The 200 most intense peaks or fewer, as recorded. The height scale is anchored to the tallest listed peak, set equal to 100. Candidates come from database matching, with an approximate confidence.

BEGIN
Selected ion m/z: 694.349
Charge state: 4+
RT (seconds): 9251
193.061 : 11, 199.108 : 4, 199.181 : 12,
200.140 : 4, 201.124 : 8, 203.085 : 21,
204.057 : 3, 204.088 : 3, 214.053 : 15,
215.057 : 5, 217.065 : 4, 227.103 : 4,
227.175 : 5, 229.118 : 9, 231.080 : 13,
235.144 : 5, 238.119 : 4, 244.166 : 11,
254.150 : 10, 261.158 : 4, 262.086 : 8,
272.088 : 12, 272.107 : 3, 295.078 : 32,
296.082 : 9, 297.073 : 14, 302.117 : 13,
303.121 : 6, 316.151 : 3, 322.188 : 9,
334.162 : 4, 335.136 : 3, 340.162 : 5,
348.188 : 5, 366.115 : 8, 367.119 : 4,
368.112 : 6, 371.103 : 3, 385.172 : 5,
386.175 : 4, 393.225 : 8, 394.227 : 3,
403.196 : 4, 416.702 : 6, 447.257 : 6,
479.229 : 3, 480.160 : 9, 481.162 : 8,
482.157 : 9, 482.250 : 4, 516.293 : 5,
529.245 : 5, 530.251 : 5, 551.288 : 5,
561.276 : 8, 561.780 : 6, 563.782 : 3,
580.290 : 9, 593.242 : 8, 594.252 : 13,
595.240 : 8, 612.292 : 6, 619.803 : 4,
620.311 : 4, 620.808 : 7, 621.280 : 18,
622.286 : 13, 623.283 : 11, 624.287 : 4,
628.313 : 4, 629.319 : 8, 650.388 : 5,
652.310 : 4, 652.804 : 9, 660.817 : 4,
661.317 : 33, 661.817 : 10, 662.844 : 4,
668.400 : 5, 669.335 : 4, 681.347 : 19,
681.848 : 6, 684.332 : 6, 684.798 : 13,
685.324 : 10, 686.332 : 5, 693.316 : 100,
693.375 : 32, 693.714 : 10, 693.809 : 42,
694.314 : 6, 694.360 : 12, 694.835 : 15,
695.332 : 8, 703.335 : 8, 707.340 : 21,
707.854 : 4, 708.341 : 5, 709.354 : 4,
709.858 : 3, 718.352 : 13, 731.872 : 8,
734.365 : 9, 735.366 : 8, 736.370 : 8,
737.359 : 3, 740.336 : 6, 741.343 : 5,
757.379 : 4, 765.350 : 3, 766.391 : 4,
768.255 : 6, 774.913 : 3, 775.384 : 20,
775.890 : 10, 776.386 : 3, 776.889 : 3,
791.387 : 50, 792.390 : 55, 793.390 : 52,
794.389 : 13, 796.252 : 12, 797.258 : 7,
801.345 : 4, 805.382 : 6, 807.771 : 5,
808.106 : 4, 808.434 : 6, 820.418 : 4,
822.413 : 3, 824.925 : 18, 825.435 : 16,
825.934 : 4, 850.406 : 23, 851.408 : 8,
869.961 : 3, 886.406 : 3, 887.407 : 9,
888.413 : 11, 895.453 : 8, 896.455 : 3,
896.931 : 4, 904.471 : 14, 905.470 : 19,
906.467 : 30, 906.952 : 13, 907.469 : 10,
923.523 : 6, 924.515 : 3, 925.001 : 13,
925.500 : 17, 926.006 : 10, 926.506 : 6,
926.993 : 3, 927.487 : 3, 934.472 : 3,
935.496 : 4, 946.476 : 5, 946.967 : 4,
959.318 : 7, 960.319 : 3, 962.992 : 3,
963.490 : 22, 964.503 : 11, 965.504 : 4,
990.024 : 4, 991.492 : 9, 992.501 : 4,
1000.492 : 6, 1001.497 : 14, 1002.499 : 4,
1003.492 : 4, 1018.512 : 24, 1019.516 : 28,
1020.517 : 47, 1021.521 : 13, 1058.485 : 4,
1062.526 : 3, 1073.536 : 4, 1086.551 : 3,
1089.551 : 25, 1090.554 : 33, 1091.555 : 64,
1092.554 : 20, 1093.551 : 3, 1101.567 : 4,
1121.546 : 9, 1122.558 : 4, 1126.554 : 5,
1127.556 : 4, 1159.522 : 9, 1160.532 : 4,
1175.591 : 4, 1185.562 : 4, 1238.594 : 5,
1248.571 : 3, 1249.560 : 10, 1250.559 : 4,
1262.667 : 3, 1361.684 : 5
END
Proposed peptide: RSPSTSSFLYVSTPYHGSTLSFQPK
How sure: good, 90%
Could also be: none
Chemical formula: C126H188N32O39
Share of listed intensity explained: 12%
Protein match: Hermes, isoform A (hrm, Q7JWI7)
Annotation:
244.17 y2
416.70 b8-18(2+)
482.25 b9(2+)
551.29 y10(2+)
563.78 b10(2+)
652.31 b18(3+)
681.35 y12(2+)
681.85 y12(2+) iso1
685.32 b7-18
686.33 b7-18 iso1
703.34 b7
731.87 y13(2+)
775.38 y14(2+)
775.89 y14(2+) iso1
776.39 y14(2+) iso2
776.89 y14(2+) iso3
822.41 a8
824.93 y15(2+)
850.41 b8
851.41 b8 iso1
896.93 b16-18(2+)
935.50 a9
962.99 y17(2+)
963.49 b9
1101.57 y10
1126.55 b10
1127.56 b10 iso1
1361.68 y12

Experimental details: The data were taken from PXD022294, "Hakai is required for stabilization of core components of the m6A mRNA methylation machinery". Source species: Drosophila melanogaster. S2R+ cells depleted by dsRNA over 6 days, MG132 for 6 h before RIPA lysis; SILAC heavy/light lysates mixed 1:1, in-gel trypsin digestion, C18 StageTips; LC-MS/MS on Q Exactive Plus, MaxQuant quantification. Recorded for this sample: strain: S2R+; material: cells; genotype: control knockdown (lacZ dsRNA). Digestion enzyme: trypsin. Acquisition: HCD on Q Exactive Plus.